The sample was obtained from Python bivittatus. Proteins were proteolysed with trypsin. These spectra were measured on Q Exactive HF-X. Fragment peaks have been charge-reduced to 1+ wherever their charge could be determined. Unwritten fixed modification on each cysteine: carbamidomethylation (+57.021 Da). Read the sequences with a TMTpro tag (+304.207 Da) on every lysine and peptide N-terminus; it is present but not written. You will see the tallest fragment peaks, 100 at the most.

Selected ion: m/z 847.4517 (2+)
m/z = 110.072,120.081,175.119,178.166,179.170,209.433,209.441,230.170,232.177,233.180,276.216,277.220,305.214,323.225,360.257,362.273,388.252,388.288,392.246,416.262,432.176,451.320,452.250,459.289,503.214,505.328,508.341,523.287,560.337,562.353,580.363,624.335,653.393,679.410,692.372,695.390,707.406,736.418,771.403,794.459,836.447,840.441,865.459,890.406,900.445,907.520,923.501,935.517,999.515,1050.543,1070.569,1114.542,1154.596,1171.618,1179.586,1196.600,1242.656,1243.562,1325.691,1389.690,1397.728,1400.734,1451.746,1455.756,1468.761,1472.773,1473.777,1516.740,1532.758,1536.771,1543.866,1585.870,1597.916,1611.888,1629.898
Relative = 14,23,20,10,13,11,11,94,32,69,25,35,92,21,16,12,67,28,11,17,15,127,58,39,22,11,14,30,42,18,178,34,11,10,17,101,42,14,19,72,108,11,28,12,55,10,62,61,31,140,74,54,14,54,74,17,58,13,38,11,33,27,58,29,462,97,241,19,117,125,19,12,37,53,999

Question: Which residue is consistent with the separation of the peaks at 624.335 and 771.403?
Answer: Taking the difference yields 147.068, in agreement with phenylalanine (F), residue mass 147.068.

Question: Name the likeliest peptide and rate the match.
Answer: M(ox)ATFEVDEK (0.99)

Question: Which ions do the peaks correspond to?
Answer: 120.081 is immonium F, 305.214 is intact tag, 451.320 is y_1, 452.250 is b_1, 459.289 is b_2-CH4SO, 523.287 is b_2, 560.337 is b_3-CH4SO, 562.353 is y_2-H2O, 580.363 is y_2, 624.335 is b_3, 695.390 is y_3, 707.406 is b_4-CH4SO, 771.403 is b_4, 794.459 is y_4, 836.447 is b_5-CH4SO, 900.445 is b_5, 923.501 is y_5, 935.517 is b_6-CH4SO, 999.515 is b_6, 1050.543 is b_7-CH4SO, 1070.569 is y_6, 1114.542 is b_7, 1154.596 is y_7-NH3, 1171.618 is y_7, 1179.586 is b_8-CH4SO, 1242.656 is y_8

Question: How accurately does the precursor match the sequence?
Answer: With a calculated m/z of 847.4518, the error comes to -0.1 ppm.